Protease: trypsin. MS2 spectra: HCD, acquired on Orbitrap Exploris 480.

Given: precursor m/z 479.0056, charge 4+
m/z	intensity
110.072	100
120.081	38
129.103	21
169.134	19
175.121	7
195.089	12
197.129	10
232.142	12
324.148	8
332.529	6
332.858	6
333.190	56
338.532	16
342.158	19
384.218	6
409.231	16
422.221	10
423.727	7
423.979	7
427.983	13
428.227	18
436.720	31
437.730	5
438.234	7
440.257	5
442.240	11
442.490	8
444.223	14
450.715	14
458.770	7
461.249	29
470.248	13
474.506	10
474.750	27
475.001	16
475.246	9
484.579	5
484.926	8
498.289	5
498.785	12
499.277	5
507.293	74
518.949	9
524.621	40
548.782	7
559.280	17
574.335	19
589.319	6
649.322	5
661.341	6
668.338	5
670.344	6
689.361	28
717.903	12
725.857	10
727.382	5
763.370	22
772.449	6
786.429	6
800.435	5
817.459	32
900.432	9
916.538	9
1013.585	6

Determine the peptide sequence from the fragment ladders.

The precursor, m/z 479.0056 with charge state 4+, has neutral mass 1911.993 Da.

y ladder as read from the C-terminus, with water plus a proton (19.018) as the base:
y1 175.121: +156.103 = R
y2 232.142: +57.021 = G
y3 333.190: +101.048 = T
y4 461.249: +128.059 = Q
y5 574.335: +113.086 = L/I
y6 689.361: +115.026 = D
y7 817.459: +128.098 = K
y8 916.538: +99.079 = V
y9 1013.585: +97.047 = P
Last y ion to whole peptide (MH+): 899.42 = a gap, left open

In the b series, reading runs from the N-terminus and begins at a proton (1.007):
b ion 342.158: +341.151 = a gap, left open
b ion 649.322: +307.164 = a gap, left open
b ion 763.370: +114.048 = N
b ion 900.432: +137.062 = H

Reading, N- to C-terminus: (341.151 Da)(307.164 Da)NHPVKDLQTGR (unresolved stretches are given as masses). Mass does not tell L from I, so L stands for either.

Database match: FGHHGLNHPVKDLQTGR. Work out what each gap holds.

FGH accounts for the 341.151 gap (calc. 341.149).
HGL accounts for the 307.164 gap (calc. 307.164).
Its calculated mass is 1911.982 Da, and the precursor gives 1911.993.

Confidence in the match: near certain
Peak assignments: y1 175.121; y2 232.142; y3 333.190; y4 461.249; y5 574.335; y6 689.361; y7 817.459; y7^2 409.231; y8 916.538; y8^2 458.770; y9 1013.585; y9^2 507.293; y9^3 338.532; y10^3 384.218; y13^2 717.903; y14^2 786.429; y14^3 524.621; y15^4 427.983; y16^3 589.319; y16^4 442.240; b3 342.158; b6 649.322; b7 763.370; b8 900.432; b8^2 450.715; b10^2 548.782; b12^2 670.344; b13^3 484.926; y4-17 444.223; y7-17 800.435; y9-18^2 498.289; y9-17^2 498.785; b3-18 324.148; b12-18^2 661.341; precursor-18^4 474.506; precursor-17^4 474.750; internal PV-28 169.134; internal GH 195.089; internal PV 197.129; internal HGLN 422.221; internal PVKD 440.257; H immonium 110.072; F immonium 120.081; y16^4 M+1 442.490; precursor-17^4 M+1 475.001